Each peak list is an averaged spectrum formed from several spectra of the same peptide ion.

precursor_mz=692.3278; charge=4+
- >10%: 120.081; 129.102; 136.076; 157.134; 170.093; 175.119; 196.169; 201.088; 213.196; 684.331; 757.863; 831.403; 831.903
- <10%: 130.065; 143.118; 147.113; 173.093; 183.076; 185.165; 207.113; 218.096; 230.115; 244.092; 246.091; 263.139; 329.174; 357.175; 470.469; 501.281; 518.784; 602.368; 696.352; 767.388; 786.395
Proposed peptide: EAAESLFEN[Deamidated]LFFSEDRYDLSAVGR
Conf.: 0.90
Modifications: deamidation on N9
Protein match: DNA-directed RNA polymerase subunit beta (rpoB, P0A8V2)
Position in protein: 379-402
Species: Escherichia coli
Assignments: Imm-F at 120.081, Imm-Y at 136.076, a2 at 173.093, y1 at 175.119, b2-H2O at 183.076, b2 at 201.088, y9++ at 518.784, y6 at 602.368, y12++ at 684.331, y13++ at 757.863, y14++ at 831.403, y14++ isotope at 831.903

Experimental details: The origin of the sample is Escherichia coli. These are HCD spectra.